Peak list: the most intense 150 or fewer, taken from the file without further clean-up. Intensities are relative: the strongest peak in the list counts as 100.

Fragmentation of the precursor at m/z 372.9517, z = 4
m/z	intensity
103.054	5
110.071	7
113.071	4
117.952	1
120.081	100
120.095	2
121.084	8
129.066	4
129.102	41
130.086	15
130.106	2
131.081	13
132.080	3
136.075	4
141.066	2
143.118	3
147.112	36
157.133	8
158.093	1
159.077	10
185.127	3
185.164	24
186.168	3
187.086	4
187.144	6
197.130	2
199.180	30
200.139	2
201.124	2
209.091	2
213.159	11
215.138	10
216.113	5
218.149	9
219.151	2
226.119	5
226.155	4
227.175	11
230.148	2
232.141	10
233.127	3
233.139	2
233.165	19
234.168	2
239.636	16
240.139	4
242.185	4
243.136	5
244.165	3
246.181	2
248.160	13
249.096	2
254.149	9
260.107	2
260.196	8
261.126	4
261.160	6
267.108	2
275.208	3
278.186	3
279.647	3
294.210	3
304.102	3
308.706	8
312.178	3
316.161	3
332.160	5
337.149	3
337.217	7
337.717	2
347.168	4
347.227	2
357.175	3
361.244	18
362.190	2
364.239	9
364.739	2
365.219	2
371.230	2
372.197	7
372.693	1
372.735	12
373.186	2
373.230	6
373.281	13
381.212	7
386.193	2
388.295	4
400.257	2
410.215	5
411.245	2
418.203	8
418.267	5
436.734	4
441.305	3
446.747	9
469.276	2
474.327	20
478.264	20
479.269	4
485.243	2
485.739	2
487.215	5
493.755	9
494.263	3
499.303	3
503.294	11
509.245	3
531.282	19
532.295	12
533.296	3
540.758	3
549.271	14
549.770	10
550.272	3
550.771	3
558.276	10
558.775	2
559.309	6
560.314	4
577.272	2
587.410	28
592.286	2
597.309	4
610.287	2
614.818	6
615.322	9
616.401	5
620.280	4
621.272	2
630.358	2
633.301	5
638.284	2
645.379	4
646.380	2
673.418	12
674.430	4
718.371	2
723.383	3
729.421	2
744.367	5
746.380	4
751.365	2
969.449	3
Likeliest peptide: FLIENKEHPYAK (0.99)
Elemental formula: C70H105N17O19
Precursor mass error: +0.3 ppm
Matched intensity: 40%
Ion assignments: 147.112 (y(1)); 218.149 (y(2)); 381.212 (y(3)); 478.264 (y(4)); 239.636 (y(4)++); 615.322 (y(5)); 744.367 (y(6)); 436.734 (y(7)++); 493.755 (y(8)++); 558.276 (y(9)++); 614.818 (y(10)++); 410.215 (y(10)+++); 261.160 (b(2)); 129.102 (y(1)-H2O); 130.086 (y(1)-NH3); 200.139 (y(2)-H2O); 201.124 (y(2)-NH3); 485.243 (y(8)-NH3++); 549.271 (y(9)-H2O++); 233.165 (a(2)); 332.160 (int(PYA)); 357.175 (int(IEN)); 509.245 (int(NKEH)); 110.071 (imm H); 120.081 (imm F); 136.075 (imm Y); 121.084 (imm F iso1); 130.106 (y(1)-H2O iso1); 219.151 (y(2) iso1); 234.168 (a(2) iso1); 240.139 (y(4)++ iso1); 479.269 (y(4) iso1); 549.770 (y(9)-H2O++ iso1); 550.272 (y(9)-H2O++ iso2); 550.771 (y(9)-H2O++ iso3); 558.775 (y(9)++ iso1)

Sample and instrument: The analysed material came from Maribacter sp. MAR_2009_72. Recorded for this sample: strain: MAR_2009_72 (DSM 29384); material: cells; medium: HaHa_100V with 0.3 g/L casamino acids; treatment: galactose; dose: 2 g/L; time: harvest at OD600 0.25. Proteins were subjected to digestion with trypsin. These are HCD spectra acquired on Q Exactive HF.